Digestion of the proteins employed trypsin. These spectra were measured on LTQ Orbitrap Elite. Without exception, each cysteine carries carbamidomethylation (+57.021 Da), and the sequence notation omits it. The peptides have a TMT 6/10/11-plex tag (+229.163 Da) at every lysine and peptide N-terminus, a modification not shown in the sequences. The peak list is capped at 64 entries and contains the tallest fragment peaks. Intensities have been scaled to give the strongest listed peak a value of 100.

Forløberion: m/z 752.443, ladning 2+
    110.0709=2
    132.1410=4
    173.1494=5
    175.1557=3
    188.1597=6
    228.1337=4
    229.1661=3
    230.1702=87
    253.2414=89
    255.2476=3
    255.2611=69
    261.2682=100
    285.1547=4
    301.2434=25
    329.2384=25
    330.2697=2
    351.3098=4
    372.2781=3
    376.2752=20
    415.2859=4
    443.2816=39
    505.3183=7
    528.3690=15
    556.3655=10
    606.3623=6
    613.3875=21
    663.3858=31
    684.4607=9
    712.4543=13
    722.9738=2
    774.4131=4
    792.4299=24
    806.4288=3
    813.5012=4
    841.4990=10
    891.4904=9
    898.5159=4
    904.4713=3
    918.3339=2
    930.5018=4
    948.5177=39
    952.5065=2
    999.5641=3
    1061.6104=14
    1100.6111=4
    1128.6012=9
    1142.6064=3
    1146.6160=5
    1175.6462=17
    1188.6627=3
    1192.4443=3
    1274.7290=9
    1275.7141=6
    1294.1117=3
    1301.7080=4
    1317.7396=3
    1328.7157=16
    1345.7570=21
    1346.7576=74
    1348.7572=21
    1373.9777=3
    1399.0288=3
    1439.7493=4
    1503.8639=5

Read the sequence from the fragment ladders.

The precursor has m/z 752.443 and charge 2+, which gives a neutral mass of 1502.871 Da.

The y-ion series, read from the C-terminus, with a start of 19.018 (water plus a proton):
y1 376.2752: +357.2574 = K(+229.16)
y2 505.3183: +129.0431 = E
y3 606.3623: +101.0440 = T
y4 663.3858: +57.0235 = G
y5 792.4299: +129.0441 = E
y6 891.4904: +99.0605 = V
y7 948.5177: +57.0273 = G
y8 1061.6104: +113.0927 = L/I
y9 1175.6462: +114.0358 = N
From the final y ion to the full peptide (MH+): 328.23 = V with the terminal +229.16

b series (read from the N-terminus; start 1.007, a proton):
b1 329.2384: +328.2311 = V with the terminal +229.16
b2 443.2816: +114.0432 = N
b3 556.3655: +113.0839 = L/I
b4 613.3875: +57.0220 = G
b5 712.4543: +99.0668 = V
b6 841.4990: +129.0447 = E
b7 898.5159: +57.0169 = G
b8 999.5641: +101.0482 = T
b9 1128.6012: +129.0371 = E
From the final b ion to the whole peptide (MH+ minus water): 357.27 = K(+229.16)

VNIGVEGTEK is the matched peptide, and its calculated mass is 1502.871 Da. These steps cannot tell L from I.

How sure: high, 99%
Annotated peaks: 230.1702 cleaved tag | 948.5177 y7 | 443.2816 b2 | 663.3858 y4 | 329.2384 b1 | 301.2434 a1 | 792.4299 y5 | 613.3875 b4 | 376.2752 y1 | 1175.6462 y9 | 528.3690 a3 | 1061.6104 y8 | 712.4543 b5 | 841.4990 b6 | 556.3655 b3 | 891.4904 y6 | 1128.6012 b9 | 684.4607 a5 | 505.3183 y2 | 606.3623 y3 | 285.1547 int NIG | 415.2859 a2 | 1100.6111 a9 | 898.5159 b7 | 774.4131 y5-H2O | 813.5012 a6 | 930.5018 y7-H2O | 999.5641 b8